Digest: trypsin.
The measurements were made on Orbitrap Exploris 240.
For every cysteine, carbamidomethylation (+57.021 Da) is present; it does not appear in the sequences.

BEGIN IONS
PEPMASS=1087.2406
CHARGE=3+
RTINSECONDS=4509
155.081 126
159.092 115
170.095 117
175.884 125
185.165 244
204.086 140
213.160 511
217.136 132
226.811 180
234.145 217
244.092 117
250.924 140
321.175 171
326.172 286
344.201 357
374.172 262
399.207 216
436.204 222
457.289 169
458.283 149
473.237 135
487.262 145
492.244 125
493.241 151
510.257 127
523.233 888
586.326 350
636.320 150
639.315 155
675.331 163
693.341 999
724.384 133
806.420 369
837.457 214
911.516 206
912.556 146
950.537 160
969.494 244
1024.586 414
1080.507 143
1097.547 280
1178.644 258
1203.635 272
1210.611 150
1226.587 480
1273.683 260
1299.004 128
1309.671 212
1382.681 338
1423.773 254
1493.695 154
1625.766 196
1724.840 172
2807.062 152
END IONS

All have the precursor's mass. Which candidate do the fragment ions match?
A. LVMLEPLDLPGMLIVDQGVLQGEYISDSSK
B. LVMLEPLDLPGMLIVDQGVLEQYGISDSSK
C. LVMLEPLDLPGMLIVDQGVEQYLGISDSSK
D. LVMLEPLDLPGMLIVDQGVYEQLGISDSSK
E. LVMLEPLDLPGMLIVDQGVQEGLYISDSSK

Best fit: C
Matched ions (b and y): 16 for A, 17 for B, 20 for C, 18 for D and 17 for E.

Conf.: very strong, 99%
Marked peaks: 234.145 [y2], 321.175 [y3], 436.204 [y4], 523.233 [y5], 636.320 [y6], 693.341 [y7], 806.420 [y8], 969.494 [y9], 1097.547 [y10], 1226.587 [y11], 1382.681 [y13], 1625.766 [y15], 1724.840 [y16], 213.160 [b2], 344.201 [b3], 457.289 [b4], 586.326 [b5], 1024.586 [b9], 1178.644 [b11], 1309.671 [b12], 675.331 [y7-H2O], 1080.507 [y10-NH3], 1493.695 [y14-NH3], 185.165 [a2], 155.081 [PG internal], 244.092 [DQ internal], 326.172 [PLD internal], 374.172 [MLE internal], 399.207 [LPGM internal]